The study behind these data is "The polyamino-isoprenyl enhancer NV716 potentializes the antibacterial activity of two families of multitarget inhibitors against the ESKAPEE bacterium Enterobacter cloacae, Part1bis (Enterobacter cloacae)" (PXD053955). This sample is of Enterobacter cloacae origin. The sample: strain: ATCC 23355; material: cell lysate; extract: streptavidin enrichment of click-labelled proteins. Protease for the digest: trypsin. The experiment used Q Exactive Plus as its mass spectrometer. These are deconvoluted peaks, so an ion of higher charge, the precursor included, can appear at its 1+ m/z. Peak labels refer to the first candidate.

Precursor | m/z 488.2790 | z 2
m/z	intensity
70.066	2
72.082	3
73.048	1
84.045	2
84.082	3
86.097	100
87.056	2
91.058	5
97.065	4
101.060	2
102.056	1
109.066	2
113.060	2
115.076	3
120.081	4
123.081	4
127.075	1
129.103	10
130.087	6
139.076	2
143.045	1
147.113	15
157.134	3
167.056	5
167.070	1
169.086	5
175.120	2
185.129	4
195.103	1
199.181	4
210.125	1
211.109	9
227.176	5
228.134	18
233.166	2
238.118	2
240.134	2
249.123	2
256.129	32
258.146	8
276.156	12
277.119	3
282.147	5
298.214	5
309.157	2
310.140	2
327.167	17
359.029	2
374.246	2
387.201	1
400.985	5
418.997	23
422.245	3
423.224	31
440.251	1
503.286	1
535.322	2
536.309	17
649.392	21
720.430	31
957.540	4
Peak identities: 147.11 y(1) +K, 276.16 y(2) +E, 423.22 y(3) +F, 536.31 y(4) +I, 649.39 y(5) +L, 720.43 y(6) +A, 143.05 b(1) +(+27.99)-N, 256.13 b(2) +I, 327.17 b(3) +A, 440.25 b(4) +L, 129.10 y(1)-H2O, 130.09 y(1)-NH3, 258.15 y(2)-H2O, 238.12 b(2)-H2O, 309.16 b(3)-H2O, 310.14 b(3)-NH3, 422.25 b(4)-H2O, 535.32 b(5)-H2O, 228.13 a(2), 157.13 int IA-CO, 185.13 int IA, 199.18 int LI-CO, 227.18 int LI, 249.12 int FE-CO, 277.12 int FE, 298.21 int IAL, 374.25 int LIF, 503.29 int LIFE, 84.05 immonium E-H2O, 84.08 immonium K-NH3, 86.10 immonium L/I, 87.06 immonium N, 102.06 immonium E, 120.08 immonium F
ID: (+27.99)-NIALIFEK, probability 85%
Molecular formula: C46H74N10O13
Mass error: -0.2 ppm
Matched intensity: 79%
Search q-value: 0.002
Measured neutral mass: 974.543 Da